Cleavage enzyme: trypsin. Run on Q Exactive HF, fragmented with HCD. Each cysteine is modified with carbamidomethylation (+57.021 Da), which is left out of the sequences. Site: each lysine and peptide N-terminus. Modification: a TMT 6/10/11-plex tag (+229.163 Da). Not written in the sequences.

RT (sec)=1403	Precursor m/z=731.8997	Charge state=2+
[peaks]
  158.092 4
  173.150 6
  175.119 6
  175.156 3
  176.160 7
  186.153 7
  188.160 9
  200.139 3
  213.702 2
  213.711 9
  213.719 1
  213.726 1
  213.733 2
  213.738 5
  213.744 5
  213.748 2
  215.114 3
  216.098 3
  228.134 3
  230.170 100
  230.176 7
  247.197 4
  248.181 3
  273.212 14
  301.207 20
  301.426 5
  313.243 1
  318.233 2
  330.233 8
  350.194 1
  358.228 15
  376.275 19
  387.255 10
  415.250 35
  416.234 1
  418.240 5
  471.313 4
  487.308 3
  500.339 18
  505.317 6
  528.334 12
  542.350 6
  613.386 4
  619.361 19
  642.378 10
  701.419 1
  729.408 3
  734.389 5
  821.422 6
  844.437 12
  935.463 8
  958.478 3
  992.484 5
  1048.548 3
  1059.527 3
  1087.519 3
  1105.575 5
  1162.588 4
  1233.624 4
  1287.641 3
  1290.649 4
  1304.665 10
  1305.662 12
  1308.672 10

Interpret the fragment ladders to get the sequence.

In neutral form, the 2+ precursor at m/z 731.8997 has a mass of 1461.785 Da.

y series, C-terminal residue first, counted from water plus a proton (19.018):
y1 376.275: +357.257 = K(+229.16)
y2 505.317: +129.042 = E
y3 619.361: +114.044 = N
y4 734.389: +115.028 = D
y5 821.422: +87.033 = S
y6 935.463: +114.041 = N
y7 1048.548: +113.085 = L/I
y8 1162.588: +114.040 = N
Step from the final y ion to the whole peptide (MH+): 300.20 = A with the terminal +229.16

b series, N-terminal residue first, counted from a proton (1.007):
b1 301.207: +300.200 = A with the terminal +229.16
b2 415.250: +114.043 = N
b3 528.334: +113.084 = L/I
b4 642.378: +114.044 = N
b5 729.408: +87.030 = S
b6 844.437: +115.029 = D
b7 958.478: +114.041 = N
b8 1087.519: +129.041 = E
The last b ion falls 357.26 short of MH+ minus water, which corresponds to K(+229.16)

The peptide ANINSDNEK is the match, with a theoretical mass of 1461.783 Da. The mass differences alone cannot distinguish L from I.

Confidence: 99%
Marked peaks: int(NI-CO) (200.14), int(NI) (228.13), intact tag (230.17), a_1 (273.21), b_1 (301.21), y_1 (376.28), a_2 (387.26), b_2 (415.25), y_2-H2O (487.31), a_3 (500.34), y_2 (505.32), b_3 (528.33), y_3 (619.36), b_4 (642.38), a_5 (701.42), b_5 (729.41), y_4 (734.39), y_5 (821.42), b_6 (844.44), y_6 (935.46), b_7 (958.48), y_7 (1048.55), a_8 (1059.53), b_8 (1087.52), y_8 (1162.59)